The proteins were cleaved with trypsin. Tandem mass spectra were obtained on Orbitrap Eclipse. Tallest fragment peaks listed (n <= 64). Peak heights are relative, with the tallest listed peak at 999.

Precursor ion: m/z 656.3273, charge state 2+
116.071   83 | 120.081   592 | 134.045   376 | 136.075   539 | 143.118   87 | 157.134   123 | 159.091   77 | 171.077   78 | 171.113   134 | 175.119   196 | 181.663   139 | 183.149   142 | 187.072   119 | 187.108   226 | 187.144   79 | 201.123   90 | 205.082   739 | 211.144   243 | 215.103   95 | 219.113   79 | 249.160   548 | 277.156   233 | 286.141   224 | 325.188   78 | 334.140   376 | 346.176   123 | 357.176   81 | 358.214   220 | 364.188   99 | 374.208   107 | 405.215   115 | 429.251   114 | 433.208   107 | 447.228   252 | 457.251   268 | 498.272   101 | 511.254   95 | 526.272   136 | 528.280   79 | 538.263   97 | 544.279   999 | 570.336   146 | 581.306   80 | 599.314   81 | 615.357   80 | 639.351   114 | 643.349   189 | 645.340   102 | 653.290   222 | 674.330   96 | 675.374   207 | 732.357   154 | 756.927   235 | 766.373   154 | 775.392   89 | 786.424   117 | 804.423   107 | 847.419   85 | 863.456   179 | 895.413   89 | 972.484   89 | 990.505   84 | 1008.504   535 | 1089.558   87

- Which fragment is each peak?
  134.05 → y1
205.08 → y2
847.42 → y8
277.16 → b2
364.19 → b3
675.37 → b6
1008.50 → b9
187.07 → y2-H2O
286.14 → y3-H2O
732.36 → y7-H2O
346.18 → b3-H2O
447.23 → b4-H2O
544.28 → b5-H2O
804.42 → b7-H2O
1089.56 → b10-H2O
249.16 → a2
143.12 → internal VA-CO
171.11 → internal VA
183.15 → internal PL-CO
187.11 → internal DV-CO
201.12 → internal LS
211.14 → internal PL
215.10 → internal DV
219.11 → internal FA
334.14 → internal FAD
357.18 → internal ADVA
358.21 → internal PLF
429.25 → internal PLFA
433.21 → internal FADV
643.35 → internal PLFADV
120.08 → Imm-F
136.08 → Imm-Y

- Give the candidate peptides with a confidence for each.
  YLSTPLFADVAD 0.99

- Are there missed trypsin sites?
  No missed sites.